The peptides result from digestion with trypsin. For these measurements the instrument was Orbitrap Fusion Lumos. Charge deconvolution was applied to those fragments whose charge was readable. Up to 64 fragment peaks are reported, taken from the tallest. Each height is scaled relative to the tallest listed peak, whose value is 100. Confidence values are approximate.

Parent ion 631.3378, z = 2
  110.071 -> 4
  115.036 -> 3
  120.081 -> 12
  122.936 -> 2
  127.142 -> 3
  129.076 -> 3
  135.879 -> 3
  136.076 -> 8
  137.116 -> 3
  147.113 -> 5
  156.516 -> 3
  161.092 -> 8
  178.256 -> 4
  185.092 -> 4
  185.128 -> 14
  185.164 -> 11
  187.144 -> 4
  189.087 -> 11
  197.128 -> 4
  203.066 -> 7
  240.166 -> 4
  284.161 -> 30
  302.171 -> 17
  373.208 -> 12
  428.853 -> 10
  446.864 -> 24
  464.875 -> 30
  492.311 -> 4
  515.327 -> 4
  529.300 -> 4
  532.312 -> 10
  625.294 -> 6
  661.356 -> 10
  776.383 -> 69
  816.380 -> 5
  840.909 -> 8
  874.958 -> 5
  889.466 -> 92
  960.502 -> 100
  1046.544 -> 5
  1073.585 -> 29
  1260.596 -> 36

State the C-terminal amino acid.
It is arginine (R).

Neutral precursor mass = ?
The expression (m/z − 1.00728) × 2 evaluates to 1260.661 Da.

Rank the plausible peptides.
TSLALDESLFR[Label:13C(6)15N(4)]
Estimated probability: 99%

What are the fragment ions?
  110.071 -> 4 none
  115.036 -> 3 none
  120.081 -> 12 Imm-F
  122.936 -> 2 none
  127.142 -> 3 none
  129.076 -> 3 none
  135.879 -> 3 none
  136.076 -> 8 none
  137.116 -> 3 none
  147.113 -> 5 none
  156.516 -> 3 none
  161.092 -> 8 a2
  178.256 -> 4 none
  185.092 -> 4 none
  185.128 -> 14 y1
  185.164 -> 11 none
  187.144 -> 4 none
  189.087 -> 11 b2
  197.128 -> 4 none
  203.066 -> 7 none
  240.166 -> 4 none
  284.161 -> 30 b3-H2O
  302.171 -> 17 b3
  373.208 -> 12 b4
  428.853 -> 10 none
  446.864 -> 24 none
  464.875 -> 30 none
  492.311 -> 4 none
  515.327 -> 4 none
  529.300 -> 4 none
  532.312 -> 10 y4
  625.294 -> 6 none
  661.356 -> 10 y5
  776.383 -> 69 y6
  816.380 -> 5 none
  840.909 -> 8 none
  874.958 -> 5 none
  889.466 -> 92 y7
  960.502 -> 100 y8
  1046.544 -> 5 none
  1073.585 -> 29 y9
  1260.596 -> 36 none

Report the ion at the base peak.
The peak at m/z 960.502 belongs to y8, i.e. the last 8 residues (ALDESLFR), charge 1+.

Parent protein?
Polyadenylate-binding protein 2 (PABPN1, Q86U42), residues 228 to 238 (shared; other genes: 1).

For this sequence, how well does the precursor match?
m/z (calc) = 631.3367; error = +1.7 ppm.